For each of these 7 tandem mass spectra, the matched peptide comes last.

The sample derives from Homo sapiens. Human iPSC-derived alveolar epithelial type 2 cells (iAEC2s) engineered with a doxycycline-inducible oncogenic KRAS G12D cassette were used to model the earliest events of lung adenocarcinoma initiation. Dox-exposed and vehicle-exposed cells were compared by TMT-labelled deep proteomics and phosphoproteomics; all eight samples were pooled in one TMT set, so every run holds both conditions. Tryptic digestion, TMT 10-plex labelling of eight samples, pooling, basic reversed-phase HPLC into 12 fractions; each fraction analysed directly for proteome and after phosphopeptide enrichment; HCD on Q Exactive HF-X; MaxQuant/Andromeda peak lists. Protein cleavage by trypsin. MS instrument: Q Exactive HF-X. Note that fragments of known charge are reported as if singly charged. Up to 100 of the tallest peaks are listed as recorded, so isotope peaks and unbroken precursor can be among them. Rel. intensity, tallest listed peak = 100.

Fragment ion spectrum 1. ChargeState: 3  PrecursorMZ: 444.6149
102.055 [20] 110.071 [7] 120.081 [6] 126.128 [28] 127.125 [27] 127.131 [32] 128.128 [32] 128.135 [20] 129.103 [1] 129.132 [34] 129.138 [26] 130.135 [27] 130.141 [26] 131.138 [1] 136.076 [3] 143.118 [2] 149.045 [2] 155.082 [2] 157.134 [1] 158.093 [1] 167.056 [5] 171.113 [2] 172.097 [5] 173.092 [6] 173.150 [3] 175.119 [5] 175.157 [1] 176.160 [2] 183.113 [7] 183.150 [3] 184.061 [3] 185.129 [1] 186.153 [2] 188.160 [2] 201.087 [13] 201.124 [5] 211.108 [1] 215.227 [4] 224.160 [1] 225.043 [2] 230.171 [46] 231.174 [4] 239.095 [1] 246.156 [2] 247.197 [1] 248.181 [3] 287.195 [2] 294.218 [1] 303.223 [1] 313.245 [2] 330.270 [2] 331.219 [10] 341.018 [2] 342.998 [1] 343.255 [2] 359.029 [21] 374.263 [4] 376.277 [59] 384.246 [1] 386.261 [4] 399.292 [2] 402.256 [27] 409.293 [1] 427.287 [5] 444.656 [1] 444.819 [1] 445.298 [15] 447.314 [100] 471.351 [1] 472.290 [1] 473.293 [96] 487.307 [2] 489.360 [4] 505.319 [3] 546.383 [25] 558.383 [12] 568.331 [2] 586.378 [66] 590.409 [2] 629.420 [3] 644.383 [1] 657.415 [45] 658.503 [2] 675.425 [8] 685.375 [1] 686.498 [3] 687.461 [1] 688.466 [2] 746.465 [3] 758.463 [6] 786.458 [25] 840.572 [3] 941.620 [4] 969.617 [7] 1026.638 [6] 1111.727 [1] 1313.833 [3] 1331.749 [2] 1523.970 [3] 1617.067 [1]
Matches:
1) [TMT6plex]-TAAIAEVAK[TMT6plex] 99%
Share of listed intensity explained: 81%
Observed mass: 1330.823 Da
Order not fixed by the main ion series: none
What each peak is:
376.277,y1
447.314,y2
224.160,y2++
546.383,y3
675.425,y4
746.465,y5
331.219,b1
402.256,b2
473.293,b3
586.378,b4
657.415,b5
786.458,b6
384.246,b2-H2O
303.223,a1
374.263,a2
558.383,a4
629.420,a5
758.463,a6
143.118,int VA-CO
157.134,int AI-CO
171.113,int VA
173.092,int AE-CO
185.129,int AI
201.087,int AE
102.055,Imm-E
230.171,tag ion
126.128,tag reporter
127.125,tag reporter
127.131,tag reporter
128.128,tag reporter
128.135,tag reporter
129.132,tag reporter
129.138,tag reporter
130.135,tag reporter
130.141,tag reporter
131.138,tag reporter
231.174,tag ion isotope

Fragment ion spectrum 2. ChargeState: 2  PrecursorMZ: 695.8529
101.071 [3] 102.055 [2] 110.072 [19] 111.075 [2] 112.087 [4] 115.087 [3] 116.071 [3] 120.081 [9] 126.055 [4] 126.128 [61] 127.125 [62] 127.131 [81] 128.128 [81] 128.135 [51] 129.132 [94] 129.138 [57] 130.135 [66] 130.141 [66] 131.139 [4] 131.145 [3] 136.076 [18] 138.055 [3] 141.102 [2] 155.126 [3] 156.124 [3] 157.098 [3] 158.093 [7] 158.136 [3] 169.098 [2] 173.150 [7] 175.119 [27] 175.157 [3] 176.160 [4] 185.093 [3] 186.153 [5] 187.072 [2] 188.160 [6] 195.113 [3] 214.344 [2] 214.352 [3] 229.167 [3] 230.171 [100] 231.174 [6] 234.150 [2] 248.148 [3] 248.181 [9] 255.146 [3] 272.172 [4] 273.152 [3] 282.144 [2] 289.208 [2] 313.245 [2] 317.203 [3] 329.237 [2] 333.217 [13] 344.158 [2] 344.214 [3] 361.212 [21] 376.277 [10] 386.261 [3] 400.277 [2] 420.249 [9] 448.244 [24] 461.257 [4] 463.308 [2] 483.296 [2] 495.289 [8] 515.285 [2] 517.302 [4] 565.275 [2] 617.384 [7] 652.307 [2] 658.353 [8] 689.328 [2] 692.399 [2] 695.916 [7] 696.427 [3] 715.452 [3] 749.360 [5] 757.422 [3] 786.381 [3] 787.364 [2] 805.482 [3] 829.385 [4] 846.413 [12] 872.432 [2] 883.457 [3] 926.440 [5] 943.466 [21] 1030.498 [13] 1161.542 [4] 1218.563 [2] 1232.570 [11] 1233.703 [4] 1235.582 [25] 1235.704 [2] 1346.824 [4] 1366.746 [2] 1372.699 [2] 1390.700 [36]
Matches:
1) [TMT6plex]-MSPPPSGFGER 99%
Share of listed intensity explained: 77%
Observed mass: 1389.691 Da
Order not fixed by the main ion series: F8-E10
What each peak is:
175.119,y1
565.275,y5
652.307,y6
749.360,y7
846.413,y8
943.466,y9
1030.498,y10
361.212,b1
448.244,b2
883.457,b7
158.093,y1-NH3
344.158,y3-NH3
829.385,y8-NH3
926.440,y9-NH3
333.217,a1
420.249,a2
517.302,a3
1390.700,precursor
282.144,int SPP
102.055,Imm-E
112.087,Imm-R-NH3
120.081,Imm-F
230.171,tag ion
126.128,tag reporter
127.125,tag reporter
127.131,tag reporter
128.128,tag reporter
128.135,tag reporter
129.132,tag reporter
129.138,tag reporter
130.135,tag reporter
130.141,tag reporter
131.139,tag reporter
131.145,tag reporter
231.174,tag ion isotope

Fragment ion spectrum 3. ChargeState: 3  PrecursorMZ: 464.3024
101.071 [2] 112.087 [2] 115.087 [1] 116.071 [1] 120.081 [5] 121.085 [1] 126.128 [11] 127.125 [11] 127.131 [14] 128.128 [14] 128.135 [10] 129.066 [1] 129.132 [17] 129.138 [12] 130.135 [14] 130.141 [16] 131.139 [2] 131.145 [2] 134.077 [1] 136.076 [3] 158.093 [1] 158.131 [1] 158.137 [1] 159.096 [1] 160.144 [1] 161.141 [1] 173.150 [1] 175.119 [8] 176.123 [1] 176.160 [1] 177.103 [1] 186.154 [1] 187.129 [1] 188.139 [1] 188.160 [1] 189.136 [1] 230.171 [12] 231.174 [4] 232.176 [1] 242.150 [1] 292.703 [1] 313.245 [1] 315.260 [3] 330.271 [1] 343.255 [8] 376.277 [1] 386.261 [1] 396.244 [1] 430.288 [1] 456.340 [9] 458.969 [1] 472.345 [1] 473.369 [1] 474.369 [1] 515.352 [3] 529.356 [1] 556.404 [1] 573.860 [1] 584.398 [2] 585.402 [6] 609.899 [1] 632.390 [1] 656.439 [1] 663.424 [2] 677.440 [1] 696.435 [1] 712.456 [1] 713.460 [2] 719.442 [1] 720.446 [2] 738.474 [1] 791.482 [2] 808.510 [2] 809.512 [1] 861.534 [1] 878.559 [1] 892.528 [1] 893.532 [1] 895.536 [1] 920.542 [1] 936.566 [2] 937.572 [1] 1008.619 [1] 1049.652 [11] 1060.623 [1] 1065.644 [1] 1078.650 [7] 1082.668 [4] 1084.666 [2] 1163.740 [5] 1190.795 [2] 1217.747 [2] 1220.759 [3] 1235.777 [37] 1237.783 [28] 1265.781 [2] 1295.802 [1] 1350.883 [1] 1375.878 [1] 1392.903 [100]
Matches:
1) [TMT6plex]-ILQAGFK[TMT6plex]R 90%
Share of listed intensity explained: 42%
Observed mass: 1389.885 Da
Order not fixed by the main ion series: A4-G5, F6-K7
What each peak is:
175.119,y1
343.255,b1
456.340,b2
584.398,b3
712.456,b5
158.093,y1-NH3
515.352,y2-NH3
719.442,y4-NH3
315.260,a1
556.404,a3
101.071,Imm-Q
112.087,Imm-R-NH3
120.081,Imm-F
230.171,tag ion
126.128,tag reporter
127.125,tag reporter
127.131,tag reporter
128.128,tag reporter
128.135,tag reporter
129.132,tag reporter
129.138,tag reporter
130.135,tag reporter
130.141,tag reporter
131.139,tag reporter
131.145,tag reporter
121.085,Imm-F isotope
176.123,y1 isotope
231.174,tag ion isotope
232.176,tag ion 2nd isotope

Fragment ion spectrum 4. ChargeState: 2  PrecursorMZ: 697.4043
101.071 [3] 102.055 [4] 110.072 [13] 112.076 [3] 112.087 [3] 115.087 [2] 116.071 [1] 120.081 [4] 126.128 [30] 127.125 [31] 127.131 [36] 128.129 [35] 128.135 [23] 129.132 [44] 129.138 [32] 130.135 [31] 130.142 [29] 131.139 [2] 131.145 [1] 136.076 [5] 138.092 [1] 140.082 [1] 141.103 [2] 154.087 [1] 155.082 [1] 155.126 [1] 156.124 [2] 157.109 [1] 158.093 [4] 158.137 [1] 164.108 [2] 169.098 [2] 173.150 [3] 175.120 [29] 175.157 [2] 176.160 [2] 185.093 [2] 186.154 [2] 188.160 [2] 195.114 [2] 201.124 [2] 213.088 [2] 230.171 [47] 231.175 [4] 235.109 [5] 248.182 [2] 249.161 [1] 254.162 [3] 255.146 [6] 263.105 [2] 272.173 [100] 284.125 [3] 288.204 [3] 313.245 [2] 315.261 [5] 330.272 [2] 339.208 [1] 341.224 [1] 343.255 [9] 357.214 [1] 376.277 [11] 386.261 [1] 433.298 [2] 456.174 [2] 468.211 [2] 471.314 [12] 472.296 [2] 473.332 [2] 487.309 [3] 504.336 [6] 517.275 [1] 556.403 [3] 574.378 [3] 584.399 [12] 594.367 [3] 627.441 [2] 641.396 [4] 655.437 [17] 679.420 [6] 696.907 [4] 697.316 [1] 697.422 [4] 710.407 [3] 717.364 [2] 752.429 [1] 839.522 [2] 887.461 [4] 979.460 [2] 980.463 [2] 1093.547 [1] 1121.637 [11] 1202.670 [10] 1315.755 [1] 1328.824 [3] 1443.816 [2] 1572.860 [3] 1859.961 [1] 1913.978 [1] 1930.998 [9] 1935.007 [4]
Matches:
1) [TMT6plex]-LQLAPSPADPR 99%
Share of listed intensity explained: 76%
Observed mass: 1392.794 Da
Order not fixed by the main ion series: P5-S6, P7-D9
What each peak is:
175.120,y1
272.173,y2
343.255,b1
471.314,b2
584.399,b3
655.437,b4
839.522,b6
157.109,y1-H2O
158.093,y1-NH3
254.162,y2-H2O
255.146,y2-NH3
517.275,y10-H2O++
1202.670,b10-NH3
315.261,a1
556.403,a3
627.441,a4
141.103,int AP-CO
169.098,int AP
185.093,int PS
213.088,int DP
284.125,int PAD
468.211,int PSPAD
101.071,Imm-Q
112.087,Imm-R-NH3
230.171,tag ion
126.128,tag reporter
127.125,tag reporter
127.131,tag reporter
128.129,tag reporter
128.135,tag reporter
129.132,tag reporter
129.138,tag reporter
130.135,tag reporter
130.142,tag reporter
131.139,tag reporter
131.145,tag reporter
231.175,tag ion isotope

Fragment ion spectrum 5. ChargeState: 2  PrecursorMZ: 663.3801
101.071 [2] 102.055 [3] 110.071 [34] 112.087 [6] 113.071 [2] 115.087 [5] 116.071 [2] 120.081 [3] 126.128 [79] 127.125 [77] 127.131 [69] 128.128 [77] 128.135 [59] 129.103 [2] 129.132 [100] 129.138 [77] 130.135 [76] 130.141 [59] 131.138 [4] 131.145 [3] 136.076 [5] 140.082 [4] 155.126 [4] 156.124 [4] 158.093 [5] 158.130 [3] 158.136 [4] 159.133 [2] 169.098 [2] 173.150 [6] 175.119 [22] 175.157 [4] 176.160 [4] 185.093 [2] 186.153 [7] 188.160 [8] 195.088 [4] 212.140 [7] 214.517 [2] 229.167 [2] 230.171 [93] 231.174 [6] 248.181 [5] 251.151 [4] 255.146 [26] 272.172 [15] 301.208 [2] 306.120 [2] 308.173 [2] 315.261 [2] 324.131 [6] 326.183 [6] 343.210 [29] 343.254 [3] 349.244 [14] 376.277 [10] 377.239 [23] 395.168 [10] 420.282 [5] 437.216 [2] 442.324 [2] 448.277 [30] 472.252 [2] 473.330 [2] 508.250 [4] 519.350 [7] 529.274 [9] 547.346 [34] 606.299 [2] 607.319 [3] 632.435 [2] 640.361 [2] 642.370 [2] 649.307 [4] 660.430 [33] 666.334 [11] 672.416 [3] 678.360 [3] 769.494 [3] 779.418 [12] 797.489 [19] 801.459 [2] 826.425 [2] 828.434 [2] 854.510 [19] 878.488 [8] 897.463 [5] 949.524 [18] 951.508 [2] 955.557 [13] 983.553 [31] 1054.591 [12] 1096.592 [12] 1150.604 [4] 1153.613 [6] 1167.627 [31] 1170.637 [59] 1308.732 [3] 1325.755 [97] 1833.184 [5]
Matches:
1) [TMT6plex]-FAVLHGEAPR 99%
Share of listed intensity explained: 84%
Observed mass: 1324.746 Da
Order not fixed by the main ion series: none
What each peak is:
175.119,y1
272.172,y2
343.210,y3
472.252,y4
529.274,y5
666.334,y6
779.418,y7
878.488,y8
949.524,y9
377.239,b1
448.277,b2
547.346,b3
660.430,b4
797.489,b5
854.510,b6
983.553,b7
1054.591,b8
158.093,y1-NH3
255.146,y2-NH3
326.183,y3-NH3
649.307,y6-NH3
349.244,a1
420.282,a2
519.350,a3
632.435,a4
769.494,a5
955.557,a7
1325.755,precursor
169.098,int AP
195.088,int HG
251.151,int LH
306.120,int HGE-H2O
308.173,int LHG
324.131,int HGE
395.168,int HGEA
437.216,int LHGE
102.055,Imm-E
110.071,Imm-H
112.087,Imm-R-NH3
120.081,Imm-F
230.171,tag ion
126.128,tag reporter
127.125,tag reporter
127.131,tag reporter
128.128,tag reporter
128.135,tag reporter
129.132,tag reporter
129.138,tag reporter
130.135,tag reporter
130.141,tag reporter
131.138,tag reporter
131.145,tag reporter
231.174,tag ion isotope

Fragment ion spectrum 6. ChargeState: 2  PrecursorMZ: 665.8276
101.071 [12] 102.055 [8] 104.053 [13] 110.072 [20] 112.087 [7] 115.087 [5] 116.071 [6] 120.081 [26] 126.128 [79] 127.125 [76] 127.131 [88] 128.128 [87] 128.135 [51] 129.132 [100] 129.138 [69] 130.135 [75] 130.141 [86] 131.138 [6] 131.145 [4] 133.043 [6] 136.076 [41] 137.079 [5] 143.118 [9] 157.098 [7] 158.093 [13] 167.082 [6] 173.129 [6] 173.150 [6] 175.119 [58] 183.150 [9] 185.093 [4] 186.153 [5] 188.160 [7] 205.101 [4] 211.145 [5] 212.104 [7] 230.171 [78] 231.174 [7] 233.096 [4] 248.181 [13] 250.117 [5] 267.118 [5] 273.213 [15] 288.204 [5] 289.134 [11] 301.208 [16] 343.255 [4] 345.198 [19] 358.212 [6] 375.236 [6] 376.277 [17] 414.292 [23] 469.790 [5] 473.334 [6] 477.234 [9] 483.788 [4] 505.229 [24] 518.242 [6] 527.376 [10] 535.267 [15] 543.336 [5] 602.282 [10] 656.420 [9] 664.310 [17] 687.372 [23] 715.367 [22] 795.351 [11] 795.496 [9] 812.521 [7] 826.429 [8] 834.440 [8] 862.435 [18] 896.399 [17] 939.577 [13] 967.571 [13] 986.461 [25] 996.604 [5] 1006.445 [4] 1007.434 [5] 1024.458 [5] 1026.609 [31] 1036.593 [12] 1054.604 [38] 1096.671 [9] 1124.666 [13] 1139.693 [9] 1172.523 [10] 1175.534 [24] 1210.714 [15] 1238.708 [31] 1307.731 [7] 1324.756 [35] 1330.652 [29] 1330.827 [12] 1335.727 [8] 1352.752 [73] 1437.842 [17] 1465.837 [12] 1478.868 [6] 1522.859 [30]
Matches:
1) [TMT6plex]-DC[Carbamidomethyl]PIFYMR 99%
Share of listed intensity explained: 60%
Observed mass: 1329.641 Da
Order not fixed by the main ion series: Y6-M7
What each peak is:
175.119,y1
826.429,y6
986.461,y7
345.198,b1
505.229,b2
602.282,b3
715.367,b4
862.435,b5
158.093,y1-NH3
289.134,y2-NH3
477.234,a2
687.372,a4
834.440,a5
1330.652,precursor
358.212,int PIF
518.242,int C[Carbamidomethyl]PIF
104.053,Imm-M
112.087,Imm-R-NH3
120.081,Imm-F
133.043,Imm-C(cam)
136.076,Imm-Y
230.171,tag ion
126.128,tag reporter
127.125,tag reporter
127.131,tag reporter
128.128,tag reporter
128.135,tag reporter
129.132,tag reporter
129.138,tag reporter
130.135,tag reporter
130.141,tag reporter
131.138,tag reporter
131.145,tag reporter
137.079,Imm-Y isotope
231.174,tag ion isotope

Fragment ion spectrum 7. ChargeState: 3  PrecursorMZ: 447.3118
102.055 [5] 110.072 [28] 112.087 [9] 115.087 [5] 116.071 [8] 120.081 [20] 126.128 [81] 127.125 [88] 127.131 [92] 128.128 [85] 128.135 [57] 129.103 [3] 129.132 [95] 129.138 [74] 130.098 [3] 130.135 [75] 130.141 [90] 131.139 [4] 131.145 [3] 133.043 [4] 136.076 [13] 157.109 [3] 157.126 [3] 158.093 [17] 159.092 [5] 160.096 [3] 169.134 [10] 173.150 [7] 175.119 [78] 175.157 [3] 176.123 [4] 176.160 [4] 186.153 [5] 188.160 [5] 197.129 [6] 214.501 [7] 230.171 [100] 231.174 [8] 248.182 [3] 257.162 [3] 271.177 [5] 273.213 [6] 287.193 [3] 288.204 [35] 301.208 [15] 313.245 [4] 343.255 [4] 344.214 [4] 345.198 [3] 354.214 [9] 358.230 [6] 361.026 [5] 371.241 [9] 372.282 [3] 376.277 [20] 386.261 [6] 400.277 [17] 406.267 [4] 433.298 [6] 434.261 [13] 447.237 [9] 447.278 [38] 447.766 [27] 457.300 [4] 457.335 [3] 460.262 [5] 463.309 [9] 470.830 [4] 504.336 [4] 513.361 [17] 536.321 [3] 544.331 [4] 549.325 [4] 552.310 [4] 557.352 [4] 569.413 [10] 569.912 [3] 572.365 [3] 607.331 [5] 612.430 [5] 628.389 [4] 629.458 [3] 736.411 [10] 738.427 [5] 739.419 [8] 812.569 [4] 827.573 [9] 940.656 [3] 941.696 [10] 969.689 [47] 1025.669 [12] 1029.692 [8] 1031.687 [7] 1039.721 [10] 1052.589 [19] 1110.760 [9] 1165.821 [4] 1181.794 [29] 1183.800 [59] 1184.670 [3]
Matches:
1) [TMT6plex]-AVIVK[TMT6plex]PVR 99%
Share of listed intensity explained: 66%
Observed mass: 1338.914 Da
Order not fixed by the main ion series: P6-V7
What each peak is:
175.119,y1
371.241,y3
827.573,y5
940.656,y6
470.830,y6++
1039.721,y7
301.208,b1
400.277,b2
513.361,b3
612.430,b4
969.689,b5
1165.821,b7
157.109,y1-H2O
158.093,y1-NH3
257.162,y2-NH3
354.214,y3-NH3
273.213,a1
372.282,a2
941.696,a5
112.087,Imm-R-NH3
230.171,tag ion
126.128,tag reporter
127.125,tag reporter
127.131,tag reporter
128.128,tag reporter
128.135,tag reporter
129.132,tag reporter
129.138,tag reporter
130.135,tag reporter
130.141,tag reporter
131.139,tag reporter
131.145,tag reporter
176.123,y1 isotope
231.174,tag ion isotope